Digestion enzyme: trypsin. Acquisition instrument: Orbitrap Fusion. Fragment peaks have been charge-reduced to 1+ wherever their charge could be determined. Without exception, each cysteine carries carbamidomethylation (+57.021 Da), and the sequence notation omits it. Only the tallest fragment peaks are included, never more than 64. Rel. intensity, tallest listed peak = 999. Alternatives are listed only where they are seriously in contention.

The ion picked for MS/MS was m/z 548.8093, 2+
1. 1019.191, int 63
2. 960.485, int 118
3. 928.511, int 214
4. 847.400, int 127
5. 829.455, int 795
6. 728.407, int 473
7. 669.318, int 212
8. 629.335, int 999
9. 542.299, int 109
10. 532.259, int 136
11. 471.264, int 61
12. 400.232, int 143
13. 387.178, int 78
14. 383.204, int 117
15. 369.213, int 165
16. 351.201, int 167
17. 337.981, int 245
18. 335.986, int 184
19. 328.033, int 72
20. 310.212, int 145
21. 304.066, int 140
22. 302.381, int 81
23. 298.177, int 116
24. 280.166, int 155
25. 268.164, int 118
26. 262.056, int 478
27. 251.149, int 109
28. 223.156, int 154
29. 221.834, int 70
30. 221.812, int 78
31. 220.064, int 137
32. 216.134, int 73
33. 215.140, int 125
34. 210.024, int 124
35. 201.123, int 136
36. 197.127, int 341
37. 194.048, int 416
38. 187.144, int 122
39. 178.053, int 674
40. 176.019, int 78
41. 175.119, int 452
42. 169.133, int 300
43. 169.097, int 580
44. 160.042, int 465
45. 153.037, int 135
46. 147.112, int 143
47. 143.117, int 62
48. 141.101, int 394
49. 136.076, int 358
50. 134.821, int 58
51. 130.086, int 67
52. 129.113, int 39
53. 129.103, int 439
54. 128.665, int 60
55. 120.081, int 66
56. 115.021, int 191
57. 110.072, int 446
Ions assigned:
y1	175.119
y3	400.232
y4	471.264
y5	542.299
y6	629.335
y7	728.407
y8	829.455
y9	928.511
b2	169.097
b3	268.164
b4	369.213
y3-NH3	383.204
b4-H2O	351.201
a2	141.101
PVT-H2O internal	280.166
PVT internal	298.177
Imm-R	129.113
Peptide call: APVTVSAAPQR (very strong)
Theoretical neutral mass: 1095.6037 Da; Explained intensity: 40%; Cleavages seen: 8 of 10; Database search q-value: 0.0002; Precursor neutral mass: 1095.604 Da; Residues the ladder does not order: A1-P2, P9-Q10